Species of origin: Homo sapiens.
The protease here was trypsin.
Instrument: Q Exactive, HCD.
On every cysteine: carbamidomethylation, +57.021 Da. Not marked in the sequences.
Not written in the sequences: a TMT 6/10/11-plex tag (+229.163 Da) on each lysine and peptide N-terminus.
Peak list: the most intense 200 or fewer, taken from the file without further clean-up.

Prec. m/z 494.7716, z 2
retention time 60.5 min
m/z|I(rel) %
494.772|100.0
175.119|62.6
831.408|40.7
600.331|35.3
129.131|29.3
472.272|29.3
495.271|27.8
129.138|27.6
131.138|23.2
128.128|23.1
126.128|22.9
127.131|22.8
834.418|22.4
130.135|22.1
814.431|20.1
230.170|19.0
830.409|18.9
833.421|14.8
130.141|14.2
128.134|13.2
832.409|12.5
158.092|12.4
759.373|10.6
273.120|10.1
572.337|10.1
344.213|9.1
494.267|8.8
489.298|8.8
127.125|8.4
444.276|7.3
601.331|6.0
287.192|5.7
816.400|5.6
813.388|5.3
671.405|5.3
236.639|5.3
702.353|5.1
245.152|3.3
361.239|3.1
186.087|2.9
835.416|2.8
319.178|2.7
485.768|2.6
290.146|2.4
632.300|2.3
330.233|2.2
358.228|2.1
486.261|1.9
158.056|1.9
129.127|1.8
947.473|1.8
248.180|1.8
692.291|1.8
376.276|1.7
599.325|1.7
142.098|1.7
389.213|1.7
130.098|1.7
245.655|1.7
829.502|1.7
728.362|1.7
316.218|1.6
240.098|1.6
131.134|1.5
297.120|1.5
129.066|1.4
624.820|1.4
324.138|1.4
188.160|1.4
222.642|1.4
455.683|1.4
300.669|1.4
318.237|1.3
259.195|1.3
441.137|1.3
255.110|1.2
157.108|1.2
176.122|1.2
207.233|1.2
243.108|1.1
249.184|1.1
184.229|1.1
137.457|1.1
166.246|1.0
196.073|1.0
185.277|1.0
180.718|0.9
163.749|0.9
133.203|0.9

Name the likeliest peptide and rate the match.
  GGQQVDR - 99%

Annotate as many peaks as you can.
175.12 y1, 290.15 y2, 389.21 y3, 702.35 y6, 287.19 b1, 344.21 b2, 472.27 b3, 600.33 b4, 814.43 b6, 157.11 y1-H2O, 158.09 y1-NH3, 273.12 y2-NH3, 259.20 a1, 316.22 a2, 444.28 a3, 572.34 a4, 485.77 precursor-H2O++, 486.26 precursor-NH3++, 494.77 precursor++, 186.09 internal GQ, 230.17 tag ion, 126.13 reporter ion, 127.13 reporter ion, 127.13 reporter ion, 128.13 reporter ion, 128.13 reporter ion, 129.13 reporter ion, 129.13 reporter ion, 129.14 reporter ion, 130.14 reporter ion, 130.14 reporter ion, 131.13 reporter ion, 131.14 reporter ion, 176.12 y1 iso1, 495.27 precursor++ iso1, 601.33 b4 iso1

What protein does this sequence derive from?
Protein phosphatase Slingshot homolog 3 (SSH3, Q8TE77), residues 585 to 591.

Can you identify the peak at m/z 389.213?
What appears at m/z 389.213 is y3, namely the last 3 residues (VDR), charge 1+.